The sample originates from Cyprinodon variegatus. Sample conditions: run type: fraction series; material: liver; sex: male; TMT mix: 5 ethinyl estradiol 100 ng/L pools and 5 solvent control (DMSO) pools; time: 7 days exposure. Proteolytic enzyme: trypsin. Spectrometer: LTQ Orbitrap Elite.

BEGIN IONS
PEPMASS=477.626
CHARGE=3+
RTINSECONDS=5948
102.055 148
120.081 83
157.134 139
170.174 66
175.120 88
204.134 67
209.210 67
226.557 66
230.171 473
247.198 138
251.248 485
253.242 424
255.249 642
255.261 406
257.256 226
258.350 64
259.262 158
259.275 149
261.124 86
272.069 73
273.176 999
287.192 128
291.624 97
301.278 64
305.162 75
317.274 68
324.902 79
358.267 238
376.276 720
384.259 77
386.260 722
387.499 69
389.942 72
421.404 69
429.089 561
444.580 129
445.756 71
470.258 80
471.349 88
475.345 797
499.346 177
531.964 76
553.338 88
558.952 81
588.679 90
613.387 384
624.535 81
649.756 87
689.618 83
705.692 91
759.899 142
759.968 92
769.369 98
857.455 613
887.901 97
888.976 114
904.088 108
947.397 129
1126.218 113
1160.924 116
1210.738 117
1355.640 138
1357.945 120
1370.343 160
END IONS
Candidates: {"[+229.1629]-GVLNEDVVK[+229.1629]": 0.99}
Modifications: a TMT 6/10/11-plex tag on the N-terminus and a TMT 6/10/11-plex tag on K9
Molecular formula: C58[13C]8H113N13[15N]2O19
Share of listed intensity explained: 35%
Residues whose order the peaks leave open: E5-D6
Explained peaks:
mz,ion
102.06,E immonium
230.17,intact tag
287.19,b(1)
358.27,a(2)
376.28,y(1)
386.26,b(2)
471.35,a(3)
475.35,y(2)
499.35,b(3)
613.39,b(4)
857.46,b(6)